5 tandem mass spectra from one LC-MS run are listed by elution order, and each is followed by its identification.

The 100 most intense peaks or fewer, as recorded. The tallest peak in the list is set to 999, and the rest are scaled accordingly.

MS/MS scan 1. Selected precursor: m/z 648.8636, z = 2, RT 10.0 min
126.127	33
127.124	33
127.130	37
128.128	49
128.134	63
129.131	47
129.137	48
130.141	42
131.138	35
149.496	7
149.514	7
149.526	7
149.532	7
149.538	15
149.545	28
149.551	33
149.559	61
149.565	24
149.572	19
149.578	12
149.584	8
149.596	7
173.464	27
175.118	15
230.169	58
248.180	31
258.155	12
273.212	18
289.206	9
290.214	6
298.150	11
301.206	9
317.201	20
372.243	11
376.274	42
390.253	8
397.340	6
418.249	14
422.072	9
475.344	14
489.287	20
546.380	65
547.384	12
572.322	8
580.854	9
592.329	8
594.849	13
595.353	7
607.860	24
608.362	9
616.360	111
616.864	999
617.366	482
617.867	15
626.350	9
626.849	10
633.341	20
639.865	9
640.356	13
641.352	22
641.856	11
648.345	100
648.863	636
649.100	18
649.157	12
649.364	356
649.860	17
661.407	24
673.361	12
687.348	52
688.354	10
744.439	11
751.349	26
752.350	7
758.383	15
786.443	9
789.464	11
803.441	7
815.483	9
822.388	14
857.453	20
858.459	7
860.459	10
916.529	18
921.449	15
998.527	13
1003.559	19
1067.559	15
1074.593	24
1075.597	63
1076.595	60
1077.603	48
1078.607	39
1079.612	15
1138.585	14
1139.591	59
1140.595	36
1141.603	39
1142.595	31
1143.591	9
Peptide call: (+229.16)-STAM(+15.99)DAVK(+229.16)
Chance of being right: 90%
Fragment ions: y1 at 376.274, y2 at 475.344, y3 at 546.380, y4 at 661.407, b1 at 317.201, b2 at 418.249, b3 at 489.287, b5 at 751.349, b6 at 822.388, b7 at 921.449, y5-CH4SO at 744.439, y6-CH4SO at 815.483, y7-CH4SO at 916.529, b4-CH4SO at 572.322, b5-CH4SO at 687.348, b6-CH4SO at 758.383, b7-CH4SO at 857.453, a1 at 289.206, a2 at 390.253, parent-CH4SO 2+ at 616.864, parent-H2O 2+ at 639.865, parent-NH3 2+ at 640.356, parent 2+ at 648.863, tag ion at 230.169, tag reporter at 126.127, tag reporter at 127.124, tag reporter at 127.130, tag reporter at 128.128, tag reporter at 128.134, tag reporter at 129.131, tag reporter at 129.137, tag reporter at 130.141, tag reporter at 131.138, y3 isotope at 547.384, parent-CH4SO 2+ isotope at 617.366, parent-CH4SO 2+ 2nd isotope at 617.867, parent 2+ isotope at 649.364, parent 2+ 2nd isotope at 649.860, b5-CH4SO isotope at 688.354, b5 isotope at 752.350, b7-CH4SO isotope at 858.459

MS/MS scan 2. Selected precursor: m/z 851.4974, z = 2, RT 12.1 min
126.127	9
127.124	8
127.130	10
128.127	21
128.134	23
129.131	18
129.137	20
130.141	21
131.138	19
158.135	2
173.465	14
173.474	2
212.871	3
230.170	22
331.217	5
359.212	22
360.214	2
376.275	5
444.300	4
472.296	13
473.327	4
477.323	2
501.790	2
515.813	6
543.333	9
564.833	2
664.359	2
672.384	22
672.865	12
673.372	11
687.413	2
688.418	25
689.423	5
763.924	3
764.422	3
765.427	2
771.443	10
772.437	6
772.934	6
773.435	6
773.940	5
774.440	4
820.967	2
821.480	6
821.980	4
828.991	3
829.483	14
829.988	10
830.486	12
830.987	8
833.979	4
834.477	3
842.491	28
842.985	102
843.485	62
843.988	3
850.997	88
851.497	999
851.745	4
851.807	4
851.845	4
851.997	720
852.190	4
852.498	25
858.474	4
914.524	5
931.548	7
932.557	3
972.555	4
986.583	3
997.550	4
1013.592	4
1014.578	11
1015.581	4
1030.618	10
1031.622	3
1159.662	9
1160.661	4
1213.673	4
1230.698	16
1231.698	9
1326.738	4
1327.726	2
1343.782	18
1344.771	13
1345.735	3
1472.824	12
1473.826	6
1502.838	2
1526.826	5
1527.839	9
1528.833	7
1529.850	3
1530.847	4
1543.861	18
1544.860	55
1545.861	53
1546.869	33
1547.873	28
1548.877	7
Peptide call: (+229.16)-EIAEVSRPNTK(+229.16)
Chance of being right: 99%
Fragment ions: y1 at 376.275, y2 at 477.323, y4 at 688.418, y6 at 931.548, y7 at 1030.618, y7 2+ at 515.813, y8 at 1159.662, y9 at 1230.698, y10 at 1343.782, b1 at 359.212, b2 at 472.296, b3 at 543.333, b5 at 771.443, b6 at 858.474, b7 at 1014.578, y6-NH3 at 914.524, y7-NH3 at 1013.592, y9-NH3 at 1213.673, b7-NH3 at 997.550, a1 at 331.217, a2 at 444.300, a6 at 830.486, a7 at 986.583, parent-H2O 2+ at 842.491, parent-NH3 2+ at 842.985, parent 2+ at 851.497, tag ion at 230.170, tag reporter at 126.127, tag reporter at 127.124, tag reporter at 127.130, tag reporter at 128.127, tag reporter at 128.134, tag reporter at 129.131, tag reporter at 129.137, tag reporter at 130.141, tag reporter at 131.138, b1 isotope at 360.214, y4 isotope at 689.423, parent-NH3 2+ isotope at 843.485, parent-NH3 2+ 2nd isotope at 843.988, y6 isotope at 932.557, b7 isotope at 1015.581, y7 isotope at 1031.622, y8 isotope at 1160.661, y9 isotope at 1231.698

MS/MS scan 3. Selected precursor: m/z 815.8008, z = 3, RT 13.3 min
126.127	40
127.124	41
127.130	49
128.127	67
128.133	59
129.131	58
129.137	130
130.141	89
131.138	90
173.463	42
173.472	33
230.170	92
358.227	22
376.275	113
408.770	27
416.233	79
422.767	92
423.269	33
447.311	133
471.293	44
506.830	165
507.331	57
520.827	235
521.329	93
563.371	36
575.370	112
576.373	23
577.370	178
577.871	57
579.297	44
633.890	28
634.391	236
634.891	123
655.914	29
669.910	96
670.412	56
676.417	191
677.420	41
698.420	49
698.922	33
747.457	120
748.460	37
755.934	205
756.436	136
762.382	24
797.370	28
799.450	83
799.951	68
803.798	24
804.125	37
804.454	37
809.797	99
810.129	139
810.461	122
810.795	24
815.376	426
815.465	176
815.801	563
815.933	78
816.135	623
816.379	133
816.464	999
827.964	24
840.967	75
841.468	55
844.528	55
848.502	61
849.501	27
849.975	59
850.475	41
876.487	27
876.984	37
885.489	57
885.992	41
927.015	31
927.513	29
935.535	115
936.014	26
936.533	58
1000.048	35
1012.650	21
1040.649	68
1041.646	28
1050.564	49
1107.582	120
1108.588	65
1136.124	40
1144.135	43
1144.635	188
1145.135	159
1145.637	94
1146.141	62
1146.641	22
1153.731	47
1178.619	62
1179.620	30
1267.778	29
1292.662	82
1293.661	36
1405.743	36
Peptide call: (+229.16)-QK(+229.16)EPVINAGDSTATQAK(+229.16)
Chance of being right: 99%
Fragment ions: y1 at 376.275, y2 at 447.311, y3 at 575.370, y4 at 676.417, y5 at 747.457, y6 at 848.502, y7 at 935.535, y8 at 1050.564, y9 at 1107.582, y10 at 1178.619, y11 at 1292.662, y12 at 1405.743, b1 at 358.227, b3 at 844.528, b3 2+ at 422.767, b4 2+ at 471.293, b5 at 1040.649, b5 2+ at 520.827, b6 at 1153.731, b6 2+ at 577.370, b7 at 1267.778, b7 2+ at 634.391, b8 2+ at 669.910, b9 2+ at 698.420, b10 2+ at 755.934, b11 2+ at 799.450, b12 2+ at 849.975, b13 2+ at 885.489, b14 2+ at 936.014, b15 2+ at 1000.048, b12-H2O 2+ at 840.967, b13-H2O 2+ at 876.487, b13-NH3 2+ at 876.984, b14-H2O 2+ at 927.015, a5 at 1012.650, parent-H2O 3+ at 809.797, parent 3+ at 815.801, tag ion at 230.170, tag reporter at 126.127, tag reporter at 127.124, tag reporter at 127.130, tag reporter at 128.127, tag reporter at 128.133, tag reporter at 129.131, tag reporter at 129.137, tag reporter at 130.141, tag reporter at 131.138, b3 2+ isotope at 423.269, b5 2+ isotope at 521.329, y3 isotope at 576.373, b6 2+ isotope at 577.871, b7 2+ isotope at 634.891, b8 2+ isotope at 670.412, y4 isotope at 677.420, b9 2+ isotope at 698.922, y5 isotope at 748.460, b10 2+ isotope at 756.436, b11 2+ isotope at 799.951, parent-H2O 3+ isotope at 810.129, parent-H2O 3+ 2nd isotope at 810.461, parent-H2O 3+ 3rd isotope at 810.795, parent 3+ isotope at 816.135, parent 3+ 2nd isotope at 816.464, b12-H2O 2+ isotope at 841.468, y6 isotope at 849.501, b12 2+ isotope at 850.475, b13 2+ isotope at 885.992, b14-H2O 2+ isotope at 927.513, y7 isotope at 936.533, b5 isotope at 1041.646, y9 isotope at 1108.588, y10 isotope at 1179.620, y11 isotope at 1293.661

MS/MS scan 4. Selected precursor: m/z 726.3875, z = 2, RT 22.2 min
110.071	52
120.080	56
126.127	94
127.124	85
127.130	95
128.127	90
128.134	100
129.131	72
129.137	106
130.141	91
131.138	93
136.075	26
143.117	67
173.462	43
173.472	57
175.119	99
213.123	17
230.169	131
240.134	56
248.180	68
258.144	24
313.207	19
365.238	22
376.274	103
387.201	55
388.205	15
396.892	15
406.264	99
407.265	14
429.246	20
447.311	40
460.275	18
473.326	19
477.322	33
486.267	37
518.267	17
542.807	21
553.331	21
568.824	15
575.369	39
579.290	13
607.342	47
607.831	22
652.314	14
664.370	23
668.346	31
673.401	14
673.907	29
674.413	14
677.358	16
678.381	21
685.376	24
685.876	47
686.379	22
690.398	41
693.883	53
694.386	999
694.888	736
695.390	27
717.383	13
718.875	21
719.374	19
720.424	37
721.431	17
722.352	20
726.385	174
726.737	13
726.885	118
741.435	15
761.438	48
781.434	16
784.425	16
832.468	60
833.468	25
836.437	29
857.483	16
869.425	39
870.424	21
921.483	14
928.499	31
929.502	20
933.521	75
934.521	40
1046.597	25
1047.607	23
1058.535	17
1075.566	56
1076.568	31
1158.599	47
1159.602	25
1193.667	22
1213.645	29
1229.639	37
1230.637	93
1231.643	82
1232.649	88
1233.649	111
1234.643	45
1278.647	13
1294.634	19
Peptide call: (+229.16)-M(+15.99)FFLHNLER
Chance of being right: 90%
Fragment ions: y1 at 175.119, y5 at 668.346, y6 at 781.434, y7 at 928.499, y8 at 1075.566, b4 at 784.425, b5 at 921.483, b6 2+ at 518.267, y8-NH3 at 1058.535, b2-CH4SO at 460.275, b3-CH4SO at 607.342, b4-CH4SO at 720.424, b5-CH4SO at 857.483, parent-CH4SO 2+ at 694.386, parent-H2O 2+ at 717.383, parent 2+ at 726.385, H immonium at 110.071, F immonium at 120.080, tag ion at 230.169, tag reporter at 126.127, tag reporter at 127.124, tag reporter at 127.130, tag reporter at 128.127, tag reporter at 128.134, tag reporter at 129.131, tag reporter at 129.137, tag reporter at 130.141, tag reporter at 131.138, parent-CH4SO 2+ isotope at 694.888, parent-CH4SO 2+ 2nd isotope at 695.390, b4-CH4SO isotope at 721.431, parent 2+ isotope at 726.885, y7 isotope at 929.502, y8 isotope at 1076.568

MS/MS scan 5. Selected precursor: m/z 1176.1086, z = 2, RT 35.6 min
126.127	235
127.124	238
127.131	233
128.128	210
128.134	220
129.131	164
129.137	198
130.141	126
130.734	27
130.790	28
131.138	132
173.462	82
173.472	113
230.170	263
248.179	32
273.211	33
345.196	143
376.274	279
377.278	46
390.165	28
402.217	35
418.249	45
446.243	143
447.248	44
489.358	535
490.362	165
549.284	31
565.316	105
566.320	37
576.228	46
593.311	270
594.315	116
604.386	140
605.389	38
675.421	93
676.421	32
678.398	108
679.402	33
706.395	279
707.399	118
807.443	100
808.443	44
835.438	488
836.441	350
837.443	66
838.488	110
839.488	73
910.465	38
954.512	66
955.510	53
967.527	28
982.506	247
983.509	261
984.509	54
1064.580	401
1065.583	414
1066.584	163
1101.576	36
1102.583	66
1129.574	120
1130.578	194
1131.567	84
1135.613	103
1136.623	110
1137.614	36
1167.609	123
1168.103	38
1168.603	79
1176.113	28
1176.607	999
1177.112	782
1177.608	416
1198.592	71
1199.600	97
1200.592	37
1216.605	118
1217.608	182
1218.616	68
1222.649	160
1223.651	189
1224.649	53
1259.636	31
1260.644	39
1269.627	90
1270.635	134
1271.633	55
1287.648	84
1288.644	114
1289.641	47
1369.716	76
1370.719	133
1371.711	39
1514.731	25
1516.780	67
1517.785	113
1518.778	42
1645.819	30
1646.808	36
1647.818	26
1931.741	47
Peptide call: (+229.16)-DTFLEFFSAPEYADLK(+229.16)
Chance of being right: 99%
Fragment ions: y1 at 376.274, y2 at 489.358, y3 at 604.386, y4 at 675.421, y5 at 838.488, y6 at 967.527, y7 at 1064.580, y8 at 1135.613, y9 at 1222.649, y10 at 1369.716, y11 at 1516.780, y12 at 1645.819, b1 at 345.196, b2 at 446.243, b3 at 593.311, b4 at 706.395, b5 at 835.438, b6 at 982.506, b7 at 1129.574, b8 at 1216.605, b9 at 1287.648, b8-H2O at 1198.592, b9-H2O at 1269.627, a2 at 418.249, a3 at 565.316, a4 at 678.398, a5 at 807.443, a6 at 954.512, a7 at 1101.576, parent 2+ at 1176.113, int PEY at 390.165, int PEYAD at 576.228, tag ion at 230.170, tag reporter at 126.127, tag reporter at 127.124, tag reporter at 127.131, tag reporter at 128.128, tag reporter at 128.134, tag reporter at 129.131, tag reporter at 129.137, tag reporter at 130.141, tag reporter at 131.138, y1 isotope at 377.278, b2 isotope at 447.248, y2 isotope at 490.362, a3 isotope at 566.320, b3 isotope at 594.315, y3 isotope at 605.389, y4 isotope at 676.421, a4 isotope at 679.402, b4 isotope at 707.399, a5 isotope at 808.443, b5 isotope at 836.441, b5 2nd isotope at 837.443, y5 isotope at 839.488, a6 isotope at 955.510, b6 isotope at 983.509, b6 2nd isotope at 984.509, y7 isotope at 1065.583, y7 2nd isotope at 1066.584, y8 isotope at 1136.623, b8-H2O isotope at 1199.600, y9 isotope at 1223.651, y9 2nd isotope at 1224.649, b9-H2O isotope at 1270.635, b9-H2O 2nd isotope at 1271.633, b9 isotope at 1288.644, b9 2nd isotope at 1289.641, y11 isotope at 1517.785, y11 2nd isotope at 1518.778

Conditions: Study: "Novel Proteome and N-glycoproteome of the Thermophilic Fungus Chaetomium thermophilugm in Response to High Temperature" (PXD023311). Taxonomy: Thermochaetoides thermophila. Conditions of this sample: strain: CGMCC 3.17990; material: mycelium; medium: CCM medium; time: 3 days growth; temperature: 30, 50 and 55 °C mixed in one TMT set; fraction: 1. Protein cleavage by trypsin. The measurements used Q Exactive Plus as the mass spectrometer and HCD for fragmentation.